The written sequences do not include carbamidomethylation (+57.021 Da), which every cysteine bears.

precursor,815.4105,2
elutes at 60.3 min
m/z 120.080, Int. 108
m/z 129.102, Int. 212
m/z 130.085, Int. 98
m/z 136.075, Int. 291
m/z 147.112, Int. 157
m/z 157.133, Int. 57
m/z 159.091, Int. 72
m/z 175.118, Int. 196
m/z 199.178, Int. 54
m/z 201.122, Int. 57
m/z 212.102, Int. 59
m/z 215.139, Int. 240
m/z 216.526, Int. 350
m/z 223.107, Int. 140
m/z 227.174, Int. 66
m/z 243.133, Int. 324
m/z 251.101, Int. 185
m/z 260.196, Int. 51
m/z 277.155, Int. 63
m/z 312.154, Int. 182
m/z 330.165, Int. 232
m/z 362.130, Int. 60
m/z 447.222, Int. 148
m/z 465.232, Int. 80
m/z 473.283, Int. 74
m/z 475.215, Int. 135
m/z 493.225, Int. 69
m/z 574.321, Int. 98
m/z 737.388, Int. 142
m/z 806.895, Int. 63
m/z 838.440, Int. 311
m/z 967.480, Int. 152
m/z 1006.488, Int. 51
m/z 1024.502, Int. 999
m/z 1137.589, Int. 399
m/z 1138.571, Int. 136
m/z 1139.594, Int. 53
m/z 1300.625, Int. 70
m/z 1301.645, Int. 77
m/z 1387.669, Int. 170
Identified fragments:
mz,ion
175.118,y1 +R
473.283,y4 +GQI
574.321,y5 +T
737.388,y6 +Y
838.440,y7 +T
967.480,y8 +E
1024.502,y9 +G
1137.589,y10 +L
1387.669,y12 +SY
243.133,b2 +LE
330.165,b3 +S
493.225,b4 +Y
1006.488,y9-H2O
312.154,b3-H2O
475.215,b4-H2O
215.139,a2
465.232,a4
806.895,precursor-NH3^2
223.107,int(SY-CO)
251.101,int(SY)
277.155,int(YL)
136.075,immonium Y
Peptide call: LESYLGETYTGQIR
Posterior probability: 99%
Modifications: none
Chemical formula: C72H112N18O25
Precursor error: +1.1 ppm
Explained intensity: 71%
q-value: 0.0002
Precursor neutral mass: 1628.806 Da

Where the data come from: Enzyme: trypsin. Spectra were recorded on Q Exactive HF-X using HCD fragmentation.